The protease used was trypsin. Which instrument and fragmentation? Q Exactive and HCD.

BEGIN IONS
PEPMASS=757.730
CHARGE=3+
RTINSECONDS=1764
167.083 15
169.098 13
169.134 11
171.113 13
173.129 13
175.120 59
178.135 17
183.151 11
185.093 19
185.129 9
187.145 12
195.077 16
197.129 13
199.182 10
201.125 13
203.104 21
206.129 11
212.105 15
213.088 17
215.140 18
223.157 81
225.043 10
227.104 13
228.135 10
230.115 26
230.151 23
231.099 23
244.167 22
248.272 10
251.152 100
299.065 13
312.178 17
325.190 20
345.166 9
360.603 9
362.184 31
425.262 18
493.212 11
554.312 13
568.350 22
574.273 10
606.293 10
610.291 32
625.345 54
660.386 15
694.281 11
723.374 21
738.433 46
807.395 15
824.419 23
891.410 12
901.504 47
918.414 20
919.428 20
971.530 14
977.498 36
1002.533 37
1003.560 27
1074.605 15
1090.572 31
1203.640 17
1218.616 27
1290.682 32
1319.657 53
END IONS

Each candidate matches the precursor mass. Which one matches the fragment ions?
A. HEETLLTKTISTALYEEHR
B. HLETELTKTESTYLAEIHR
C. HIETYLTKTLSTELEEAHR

Select B (HLETELTKTESTYLAEIHR). Matched b and y ion counts: 8 for A, 15 for B and 3 for C.

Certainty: 0.99
Peak annotations:
251.15 → b2
223.16 → a2
175.12 → y1
625.35 → y5
1319.66 → y11
901.50 → y7
738.43 → y6
1002.53 → y8
610.29 → b5
362.18 → b6 2+
1218.62 → y10
824.42 → b7
230.15 → int(TK)
231.10 → int(ET)
723.37 → b6
203.10 → int(ET-CO)
215.14 → int(LT)
425.26 → y3
312.18 → y2
213.09 → int(ET-H2O)
197.13 → int(LT-H2O)
554.31 → y4
187.15 → int(LT-CO)
185.13 → int(LA)